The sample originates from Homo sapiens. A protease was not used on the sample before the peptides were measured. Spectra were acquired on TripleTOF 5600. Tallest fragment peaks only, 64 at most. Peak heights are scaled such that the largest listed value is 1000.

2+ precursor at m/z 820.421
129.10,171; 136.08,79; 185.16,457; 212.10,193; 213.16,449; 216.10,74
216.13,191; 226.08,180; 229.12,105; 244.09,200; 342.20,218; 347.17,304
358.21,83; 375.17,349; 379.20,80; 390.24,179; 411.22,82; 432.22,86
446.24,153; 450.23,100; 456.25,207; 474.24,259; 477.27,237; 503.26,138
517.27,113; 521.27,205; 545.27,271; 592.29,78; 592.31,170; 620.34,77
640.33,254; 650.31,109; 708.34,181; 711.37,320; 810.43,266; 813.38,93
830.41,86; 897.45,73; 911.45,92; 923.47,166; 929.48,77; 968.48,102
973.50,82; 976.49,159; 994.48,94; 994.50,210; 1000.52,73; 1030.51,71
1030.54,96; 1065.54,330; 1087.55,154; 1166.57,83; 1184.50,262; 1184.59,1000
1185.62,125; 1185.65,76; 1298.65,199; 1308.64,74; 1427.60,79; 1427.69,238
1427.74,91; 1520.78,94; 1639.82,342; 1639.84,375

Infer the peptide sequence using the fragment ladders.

For the precursor at m/z 820.421 in charge state 2+, the neutral mass is 1638.827 Da.

y series, read from the C-terminus, beginning at water plus a proton (19.018):
y ion 390.24: +371.22 = a gap, left open
y ion 477.27: +87.03 = S
y ion 640.33: +163.06 = Y
y ion 711.37: +71.04 = A
y ion 810.43: +99.06 = V
y ion 973.50: +163.07 = Y
y ion 1030.51: +57.01 = G
y ion 1087.55: +57.04 = G
y ion 1184.59: +97.04 = P
y ion 1298.65: +114.06 = N
y ion 1427.69: +129.04 = E
Gap between the last y ion and the whole peptide (MH+): 212.14 = possibly L/I + V (order not shown)

The b series goes from the N-terminus, and its starting value is a proton (1.007):
b2 213.16: +212.15 = possibly L/I + V (order not shown)
b3 342.20: +129.04 = E
b4 456.25: +114.05 = N
b ion 830.41: +374.16 = a gap, left open
b ion 929.48: +99.07 = V
b ion 1000.52: +71.04 = A
b ion 1520.78: +520.26 = a gap, left open
Delta mass, final b ion to full peptide (MH+ minus water): 101.04 = T

Given the precursor mass, the b ion at 1520.78 and the y ion at 390.24 break bonds that are 270.18 apart: a gap, left open

Putting the steps together: {212.15}ENPGGYVAYS{270.18}T. This is not a full sequence.

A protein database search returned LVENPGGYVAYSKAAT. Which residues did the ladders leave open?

212.15: LV, 212.152 by calculation
270.18: KAA, 270.169 by calculation
Its calculated mass is 1638.825 Da, and the precursor gives 1638.827.

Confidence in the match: confident
Ions assigned: 390.24: y4, 477.27: y5, 640.33: y6, 711.37: y7, 810.43: y8, 973.50: y9, 1030.51: y10, 1087.55: y11, 1184.59: y12, 1298.65: y13, 1427.69: y14, 213.16: b2, 342.20: b3, 456.25: b4, 830.41: b8, 929.48: b9, 1000.52: b10, 1520.78: b15, 1166.57: y12-H2O, 592.31: b6-H2O, 650.31: b7-NH3, 813.38: b8-NH3, 185.16: a2, 1639.84: prec, 216.13: internal-SK, 358.21: internal-SKAA, 375.17: internal-PGGY, 379.20: internal-YSK, 450.23: internal-AYSK, 474.24: internal-PGGYV, 545.27: internal-PGGYVA, 136.08: imm. Y